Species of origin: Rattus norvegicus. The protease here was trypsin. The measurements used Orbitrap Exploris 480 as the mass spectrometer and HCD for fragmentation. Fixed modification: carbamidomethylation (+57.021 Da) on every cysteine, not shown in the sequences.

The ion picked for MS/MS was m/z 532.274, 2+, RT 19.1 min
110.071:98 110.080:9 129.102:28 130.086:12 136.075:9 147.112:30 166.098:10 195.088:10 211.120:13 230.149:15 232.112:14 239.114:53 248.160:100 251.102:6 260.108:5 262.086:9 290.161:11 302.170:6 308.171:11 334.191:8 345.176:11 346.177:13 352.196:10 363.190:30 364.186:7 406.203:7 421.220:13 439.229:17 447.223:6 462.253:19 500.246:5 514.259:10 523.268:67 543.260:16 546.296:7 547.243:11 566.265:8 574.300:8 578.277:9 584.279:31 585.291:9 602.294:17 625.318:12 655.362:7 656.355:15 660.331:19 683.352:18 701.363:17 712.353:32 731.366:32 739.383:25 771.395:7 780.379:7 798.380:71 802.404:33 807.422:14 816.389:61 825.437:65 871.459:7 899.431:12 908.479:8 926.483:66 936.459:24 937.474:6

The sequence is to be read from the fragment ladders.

Precursor neutral mass is 1062.533 Da (m/z 532.274, charge state 2+).

y series, C-terminal end first, starting from the mass of water plus a proton (19.018):
y1 147.112: +128.094 = K
y2 248.160: +101.048 = T
y3 363.190: +115.030 = D
y4 462.253: +99.063 = V
y5 625.318: +163.065 = Y
y6 712.353: +87.035 = S
y7 825.437: +113.084 = L/I
y8 926.483: +101.046 = T
Delta (MH+ - last y): 137.06 = H

Reading the b ions from the N-terminus, with a proton (1.007) as the start:
b2 239.114: +238.107 = perhaps H + T (order unknown)
b3 352.196: +113.082 = L/I
b4 439.229: +87.033 = S
b5 602.294: +163.065 = Y
b6 701.363: +99.069 = V
b7 816.389: +115.026 = D
Step from the final b ion to the whole peptide (MH+ - H2O): 229.14 = perhaps K + T (order unknown)

We match the spectrum to HTLSYVDTK, calculated mass 1062.535 Da. The ladders do not distinguish L from I.

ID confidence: very high
Annotation:
ion	m/z
imm(H)	110.071
y1-H2O	129.102
y1-NH3	130.086
imm(Y)	136.075
y1	147.112
a2	211.120
y2-H2O	230.149
b2	239.114
y2	248.160
int(SY)	251.102
int(TLS)	302.170
b3-H2O	334.191
y3-H2O	345.176
int(LSY-H2O)	346.177
b3	352.196
y3	363.190
int(LSY)	364.186
b4-H2O	421.220
b4	439.229
y4	462.253
precursor-H2O++	523.268
a5	574.300
b5-H2O	584.279
b5	602.294
y5	625.318
b6-H2O	683.352
b6	701.363
y6	712.353
b7-H2O	798.380
y7-H2O	807.422
b7	816.389
y7	825.437
b8-H2O	899.431
y8-H2O	908.479
y8	926.483